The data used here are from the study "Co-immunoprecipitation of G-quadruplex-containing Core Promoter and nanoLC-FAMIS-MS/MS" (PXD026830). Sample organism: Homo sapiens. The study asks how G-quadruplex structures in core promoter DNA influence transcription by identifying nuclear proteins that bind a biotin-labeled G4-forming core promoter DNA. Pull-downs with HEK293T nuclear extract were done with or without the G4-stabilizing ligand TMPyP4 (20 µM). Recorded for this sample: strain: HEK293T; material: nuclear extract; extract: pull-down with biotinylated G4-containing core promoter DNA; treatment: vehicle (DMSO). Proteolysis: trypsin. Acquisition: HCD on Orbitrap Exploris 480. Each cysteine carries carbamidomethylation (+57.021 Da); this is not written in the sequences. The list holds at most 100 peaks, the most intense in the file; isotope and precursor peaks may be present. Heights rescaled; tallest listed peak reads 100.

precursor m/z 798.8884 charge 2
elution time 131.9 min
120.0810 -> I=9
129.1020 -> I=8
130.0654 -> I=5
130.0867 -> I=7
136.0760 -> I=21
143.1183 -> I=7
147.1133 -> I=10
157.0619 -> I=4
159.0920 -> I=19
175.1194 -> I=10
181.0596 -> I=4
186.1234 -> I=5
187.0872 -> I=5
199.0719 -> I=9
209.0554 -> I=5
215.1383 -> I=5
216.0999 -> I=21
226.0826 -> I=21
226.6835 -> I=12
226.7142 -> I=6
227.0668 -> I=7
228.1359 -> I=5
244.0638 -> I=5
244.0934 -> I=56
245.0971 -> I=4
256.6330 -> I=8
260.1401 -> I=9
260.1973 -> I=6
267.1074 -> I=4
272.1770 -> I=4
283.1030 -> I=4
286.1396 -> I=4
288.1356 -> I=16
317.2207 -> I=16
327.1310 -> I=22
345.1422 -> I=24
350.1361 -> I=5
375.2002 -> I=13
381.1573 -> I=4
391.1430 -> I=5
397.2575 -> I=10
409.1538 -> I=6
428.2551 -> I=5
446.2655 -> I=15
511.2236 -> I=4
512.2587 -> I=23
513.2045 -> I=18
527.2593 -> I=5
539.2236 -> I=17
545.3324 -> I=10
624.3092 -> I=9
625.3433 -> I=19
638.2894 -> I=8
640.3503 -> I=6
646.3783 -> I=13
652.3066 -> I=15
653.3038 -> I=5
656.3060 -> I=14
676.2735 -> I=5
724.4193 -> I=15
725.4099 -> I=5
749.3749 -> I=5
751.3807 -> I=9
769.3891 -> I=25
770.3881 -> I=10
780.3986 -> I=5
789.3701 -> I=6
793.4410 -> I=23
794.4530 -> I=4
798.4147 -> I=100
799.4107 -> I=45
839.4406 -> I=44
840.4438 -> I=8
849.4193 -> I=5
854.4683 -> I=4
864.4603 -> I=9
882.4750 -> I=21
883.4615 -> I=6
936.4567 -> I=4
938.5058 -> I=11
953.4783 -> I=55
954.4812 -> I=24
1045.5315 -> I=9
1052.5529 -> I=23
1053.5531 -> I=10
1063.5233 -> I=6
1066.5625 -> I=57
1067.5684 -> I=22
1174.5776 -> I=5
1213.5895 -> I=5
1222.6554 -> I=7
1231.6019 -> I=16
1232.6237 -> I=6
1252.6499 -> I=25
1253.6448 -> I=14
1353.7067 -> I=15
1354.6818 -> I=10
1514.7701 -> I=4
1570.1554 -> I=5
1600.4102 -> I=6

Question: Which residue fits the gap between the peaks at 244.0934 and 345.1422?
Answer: Observed 101.0488, residue mass 101.0477, matched to threonine (T).

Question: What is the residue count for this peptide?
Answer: Residue count: 13.

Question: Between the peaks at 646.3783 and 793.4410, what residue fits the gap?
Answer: The two peaks differ by 147.0627; this matches phenylalanine (F), residue mass 147.0684.

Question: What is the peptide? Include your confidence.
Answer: NETWLCFTVEGIK
Reliability: 99%
Other possibilities: none

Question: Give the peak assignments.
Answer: y1 147.11, y2 260.20, y3 317.22, y4 446.27, y5 545.33, y6 646.38, y7 793.44, y8 953.48, y9 1066.56, y10 1252.65, b2 244.09, b3 345.14, y1-H2O 129.10, y1-NH3 130.09, y4-H2O 428.26, y8-NH3 936.46, b2-H2O 226.08, b2-NH3 227.07, b3-H2O 327.13, a2 216.10, TW-CO internal 260.14, VEG internal 286.14, TW internal 288.14, CFT-H2O internal 391.14, CFT internal 409.15, immonium F 120.08, immonium W 159.09, b2 M+1 245.10, y8 M+1 954.48, y9 M+1 1067.57, y10 M+1 1253.64
Probable second peptide in the scan: ELFHELIYEGINVDVIHAER/3 at m/z 799.42, with y1 175.12, y3 375.20, y4 512.26, b4 527.26, y5 625.34, b5 656.31, b6 769.39, y7 839.44, b7 882.48, y8 938.51, y9 1052.55, b9 1174.58, y11 1222.66, b10 1231.60, y13 1514.77